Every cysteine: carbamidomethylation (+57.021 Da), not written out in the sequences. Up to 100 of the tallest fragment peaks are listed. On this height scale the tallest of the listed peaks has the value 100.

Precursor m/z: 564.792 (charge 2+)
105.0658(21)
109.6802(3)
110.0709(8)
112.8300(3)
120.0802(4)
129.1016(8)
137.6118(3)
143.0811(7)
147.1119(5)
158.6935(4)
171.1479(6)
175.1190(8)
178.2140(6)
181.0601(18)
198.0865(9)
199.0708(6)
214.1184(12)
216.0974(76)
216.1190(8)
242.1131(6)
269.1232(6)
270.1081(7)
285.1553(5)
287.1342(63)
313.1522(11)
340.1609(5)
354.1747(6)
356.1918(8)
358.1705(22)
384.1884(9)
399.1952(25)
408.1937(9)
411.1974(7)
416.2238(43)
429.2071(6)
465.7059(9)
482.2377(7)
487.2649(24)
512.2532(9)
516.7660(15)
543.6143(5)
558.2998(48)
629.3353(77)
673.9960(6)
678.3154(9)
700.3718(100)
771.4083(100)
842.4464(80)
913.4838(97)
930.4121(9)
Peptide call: SQAAAAAAAPGSR 99%
Modifications: none
Molecular formula: C45H77N17O17
Calculated monoisotopic mass: 1127.5683 Da
Explained intensity: 82%
Cleavages seen: 9 of 12
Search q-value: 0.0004
Residues whose order the peaks leave open: S1-Q2, P10-S12
Assigned peaks: 143.0811 int(AA) | 175.1190 y(1) | 198.0865 b(2)-H2O | 199.0708 b(2)-NH3 | 214.1184 int(AAA) | 216.0974 b(2) | 242.1131 int(PGS) | 269.1232 b(3)-H2O | 270.1081 b(3)-NH3 | 285.1553 int(AAAA) | 287.1342 b(3) | 313.1522 int(APGS) | 340.1609 b(4)-H2O | 358.1705 b(4) | 399.1952 y(4)-NH3 | 411.1974 b(5)-H2O | 416.2238 y(4) | 429.2071 b(5) | 482.2377 b(6)-H2O | 487.2649 y(5) | 558.2998 y(6) | 629.3353 y(7) | 700.3718 y(8) | 771.4083 y(9) | 842.4464 y(10) | 913.4838 y(11)

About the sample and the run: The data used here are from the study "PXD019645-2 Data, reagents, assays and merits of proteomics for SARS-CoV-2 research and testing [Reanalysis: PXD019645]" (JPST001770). Proteolytic enzyme: trypsin. Acquired on Orbitrap Fusion Lumos.